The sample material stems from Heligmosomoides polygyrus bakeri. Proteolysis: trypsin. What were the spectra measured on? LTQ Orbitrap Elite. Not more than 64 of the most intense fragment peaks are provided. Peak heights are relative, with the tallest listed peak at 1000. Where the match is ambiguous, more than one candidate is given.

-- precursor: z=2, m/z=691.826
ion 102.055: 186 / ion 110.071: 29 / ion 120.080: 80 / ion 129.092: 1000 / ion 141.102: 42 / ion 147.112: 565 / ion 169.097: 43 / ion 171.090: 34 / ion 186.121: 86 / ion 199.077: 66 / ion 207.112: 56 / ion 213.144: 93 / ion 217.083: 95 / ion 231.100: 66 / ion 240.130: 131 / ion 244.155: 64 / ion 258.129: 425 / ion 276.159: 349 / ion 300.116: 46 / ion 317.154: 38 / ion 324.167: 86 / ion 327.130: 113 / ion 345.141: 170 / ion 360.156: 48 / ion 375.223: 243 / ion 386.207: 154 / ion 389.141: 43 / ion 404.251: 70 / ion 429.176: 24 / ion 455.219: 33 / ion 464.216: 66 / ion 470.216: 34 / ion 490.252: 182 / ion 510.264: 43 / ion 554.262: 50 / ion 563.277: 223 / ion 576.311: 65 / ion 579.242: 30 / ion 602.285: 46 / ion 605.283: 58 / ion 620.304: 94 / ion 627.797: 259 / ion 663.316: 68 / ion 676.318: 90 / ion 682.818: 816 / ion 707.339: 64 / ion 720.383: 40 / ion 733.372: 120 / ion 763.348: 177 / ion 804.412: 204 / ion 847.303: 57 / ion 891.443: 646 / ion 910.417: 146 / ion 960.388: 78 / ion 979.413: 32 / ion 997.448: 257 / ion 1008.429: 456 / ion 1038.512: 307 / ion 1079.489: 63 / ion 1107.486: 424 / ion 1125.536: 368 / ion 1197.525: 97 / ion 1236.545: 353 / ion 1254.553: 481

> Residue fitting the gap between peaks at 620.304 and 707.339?
Difference 87.035, in line with serine (S) (residue mass 87.032).

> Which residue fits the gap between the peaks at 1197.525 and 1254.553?
The interval measures 57.028 and matches glycine (G), residue mass 57.021.

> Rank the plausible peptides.
1) KGAESFSADDVEK	99%

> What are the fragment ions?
[(147.112, "y1"), (276.159, "y2"), (375.223, "y3"), (490.252, "y4"), (605.283, "y5"), (676.318, "y6"), (763.348, "y7"), (910.417, "y8"), (997.448, "y9"), (1197.525, "y11"), (1254.553, "y12"), (186.121, "b2"), (386.207, "b4"), (620.304, "b6"), (707.339, "b7"), (1008.429, "b10"), (1107.486, "b11"), (1236.545, "b12"), (169.097, "b2-NH3"), (240.130, "b3-NH3"), (455.219, "b5-H2O"), (602.285, "b6-H2O"), (682.818, "precursor-H2O^2"), (217.083, "int(ES)"), (345.141, "int(GAES)"), (102.055, "immonium E"), (120.080, "immonium F")]

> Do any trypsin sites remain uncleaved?
Cleavage was missed after K1, for a total of 1.

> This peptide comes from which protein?
GLOBIN domain-containing protein (HPBE_LOCUS21819, A0A183GH14), residues 69 to 81; it is shared, with other genes numbering 3.